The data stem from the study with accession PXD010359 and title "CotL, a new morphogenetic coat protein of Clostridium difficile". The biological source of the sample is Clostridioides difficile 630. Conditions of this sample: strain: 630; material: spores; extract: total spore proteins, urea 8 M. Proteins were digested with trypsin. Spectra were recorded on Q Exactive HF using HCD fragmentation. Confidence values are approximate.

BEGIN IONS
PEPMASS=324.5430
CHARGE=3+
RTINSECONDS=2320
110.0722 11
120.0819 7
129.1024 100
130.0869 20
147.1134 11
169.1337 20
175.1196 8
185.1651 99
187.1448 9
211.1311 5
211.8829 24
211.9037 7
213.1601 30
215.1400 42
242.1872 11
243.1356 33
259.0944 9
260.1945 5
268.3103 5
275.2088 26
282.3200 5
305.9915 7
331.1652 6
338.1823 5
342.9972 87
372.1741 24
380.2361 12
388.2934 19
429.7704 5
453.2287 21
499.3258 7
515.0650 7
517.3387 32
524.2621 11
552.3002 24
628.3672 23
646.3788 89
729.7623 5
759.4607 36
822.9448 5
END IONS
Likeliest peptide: IVLEELKK (confident, 99%)
Elemental formula: C45H82N10O13
Theoretical neutral mass: 970.6063 Da
Bonds covered: 7 of 7
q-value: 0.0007
Source protein: Phosphopantetheine adenylyltransferase (coaD, Q182P5)
Protein positions: 152-159
Organism: Clostridioides difficile
Observed mass: 970.607 Da
Residues whose order the peaks leave open: none
Labelled peaks: 129.1024 y1-H2O | 185.1651 a2 | 646.3788 y5 | 215.1400 internal LE-CO | 759.4607 y6 | 243.1356 internal LE | 517.3387 y4 | 213.1601 b2 | 275.2088 y2 | 628.3672 y5-H2O | 130.0869 y1-NH3 | 388.2934 y3 | 380.2361 y6++ | 242.1872 internal LK | 147.1134 y1 | 259.0944 internal EE | 499.3258 y4-H2O | 429.7704 y7++